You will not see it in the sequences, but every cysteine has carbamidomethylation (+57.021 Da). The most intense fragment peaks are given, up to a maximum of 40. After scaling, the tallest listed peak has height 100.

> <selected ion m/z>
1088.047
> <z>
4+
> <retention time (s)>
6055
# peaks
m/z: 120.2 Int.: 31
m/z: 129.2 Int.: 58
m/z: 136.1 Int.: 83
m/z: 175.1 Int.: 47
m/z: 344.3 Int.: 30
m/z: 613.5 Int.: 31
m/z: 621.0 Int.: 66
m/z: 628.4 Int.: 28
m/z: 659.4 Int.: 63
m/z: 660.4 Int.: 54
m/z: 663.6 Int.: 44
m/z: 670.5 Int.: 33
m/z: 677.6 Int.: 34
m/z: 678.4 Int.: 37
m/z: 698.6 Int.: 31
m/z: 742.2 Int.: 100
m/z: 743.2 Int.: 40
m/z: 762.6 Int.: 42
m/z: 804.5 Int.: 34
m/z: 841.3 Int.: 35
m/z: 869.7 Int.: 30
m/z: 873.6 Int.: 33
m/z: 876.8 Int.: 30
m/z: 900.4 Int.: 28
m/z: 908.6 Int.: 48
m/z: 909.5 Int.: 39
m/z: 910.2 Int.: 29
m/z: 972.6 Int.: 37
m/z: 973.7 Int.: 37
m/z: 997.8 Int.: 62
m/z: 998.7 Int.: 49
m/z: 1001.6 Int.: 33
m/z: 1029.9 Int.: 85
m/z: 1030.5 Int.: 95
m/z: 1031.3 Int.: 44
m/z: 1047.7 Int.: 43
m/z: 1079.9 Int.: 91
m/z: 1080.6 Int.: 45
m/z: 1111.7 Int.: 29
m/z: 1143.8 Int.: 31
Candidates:
#1 KQFGPFVSDYAILYGYSQQVNQAM[+15.9949]DSGLRPVVDSVNAIR, probability 0.90
Elemental formula: C194H298N52O60S | Explained intensity: 39% | Cleavages seen: 13 of 38 | Neutral mass: 4348.159 Da | Stretches of unproven order: K1-Q2, F3-V7, S8-A11, L13-Q18, Q19-V20, N21-Q22, A23-S26, G27-L28, R29-P30, V32-D33, S34-I38
Peak labels: 120.2 immonium F; 129.2 b2++; 136.1 immonium Y; 175.1 y1; 613.5 y11++; 621.0 b11++; 659.4 y6; 677.6 b12++; 698.6 y13++; 762.6 y21+++; 804.5 b7; 873.6 y8; 908.6 y17++; 972.6 y9; 1029.9 y19++

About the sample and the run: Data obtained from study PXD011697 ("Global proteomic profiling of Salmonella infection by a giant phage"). Proteolytic enzyme: trypsin. Source instrument: Orbitrap Fusion Lumos. The fragment scans are low resolution (about ±0.5 m/z).